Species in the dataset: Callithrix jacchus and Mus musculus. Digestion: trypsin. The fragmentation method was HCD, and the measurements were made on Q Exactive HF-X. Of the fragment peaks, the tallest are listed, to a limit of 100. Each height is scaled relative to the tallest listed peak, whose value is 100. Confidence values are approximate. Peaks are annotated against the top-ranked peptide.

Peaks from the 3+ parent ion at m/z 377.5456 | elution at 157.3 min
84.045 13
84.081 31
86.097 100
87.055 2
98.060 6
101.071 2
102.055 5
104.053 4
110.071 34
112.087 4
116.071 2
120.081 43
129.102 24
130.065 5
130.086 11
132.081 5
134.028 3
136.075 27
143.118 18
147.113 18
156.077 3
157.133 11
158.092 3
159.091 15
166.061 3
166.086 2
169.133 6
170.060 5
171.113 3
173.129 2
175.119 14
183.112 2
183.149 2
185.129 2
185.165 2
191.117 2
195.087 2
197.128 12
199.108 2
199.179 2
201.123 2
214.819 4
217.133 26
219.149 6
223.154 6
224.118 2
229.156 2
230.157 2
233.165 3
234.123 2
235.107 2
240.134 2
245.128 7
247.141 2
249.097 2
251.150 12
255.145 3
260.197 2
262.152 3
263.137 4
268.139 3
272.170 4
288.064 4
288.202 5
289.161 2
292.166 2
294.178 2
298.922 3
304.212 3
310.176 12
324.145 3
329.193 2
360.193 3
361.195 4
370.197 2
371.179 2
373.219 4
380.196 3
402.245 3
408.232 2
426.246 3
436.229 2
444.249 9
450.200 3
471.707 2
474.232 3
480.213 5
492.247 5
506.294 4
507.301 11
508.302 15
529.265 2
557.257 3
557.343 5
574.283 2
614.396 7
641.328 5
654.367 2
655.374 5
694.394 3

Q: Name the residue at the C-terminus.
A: Arginine (R).

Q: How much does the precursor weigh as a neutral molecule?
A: By the relation M = (m/z − 1.00728) × 3, M is 1129.615 Da.

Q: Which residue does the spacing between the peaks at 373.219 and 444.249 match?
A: Here the gap is 71.030, a match for alanine (A) with its residue mass of 71.037.

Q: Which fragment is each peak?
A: 175.119 y1 | 272.170 y2 | 373.219 y3 | 444.249 y4 | 557.343 y5 | 694.394 y6 | 324.145 b2 | 574.283 b4 | 158.092 y1-NH3 | 255.145 y2-NH3 | 426.246 y4-H2O | 86.097 Imm-L/I | 110.071 Imm-H | 112.087 Imm-R-NH3 | 159.091 Imm-W

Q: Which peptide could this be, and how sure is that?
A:
1. WHLHLATPR: confident, 99%